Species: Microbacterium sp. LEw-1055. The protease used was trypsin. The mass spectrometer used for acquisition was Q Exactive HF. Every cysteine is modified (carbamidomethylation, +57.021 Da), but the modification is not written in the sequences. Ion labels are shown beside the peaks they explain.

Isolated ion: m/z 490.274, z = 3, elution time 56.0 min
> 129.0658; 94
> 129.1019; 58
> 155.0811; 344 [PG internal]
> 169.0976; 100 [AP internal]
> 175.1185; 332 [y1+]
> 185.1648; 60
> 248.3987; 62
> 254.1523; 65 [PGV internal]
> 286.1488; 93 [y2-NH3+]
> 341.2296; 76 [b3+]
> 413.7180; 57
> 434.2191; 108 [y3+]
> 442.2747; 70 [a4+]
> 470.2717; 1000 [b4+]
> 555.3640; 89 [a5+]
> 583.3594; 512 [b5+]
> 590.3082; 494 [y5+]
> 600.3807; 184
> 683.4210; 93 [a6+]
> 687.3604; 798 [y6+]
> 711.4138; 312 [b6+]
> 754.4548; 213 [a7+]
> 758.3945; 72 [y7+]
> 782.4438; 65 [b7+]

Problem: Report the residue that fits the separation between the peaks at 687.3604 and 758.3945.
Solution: They sit 71.0341 apart, and that matches alanine (A) (residue mass 71.0371).

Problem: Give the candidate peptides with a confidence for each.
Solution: RALELQAPGVMQR (99%)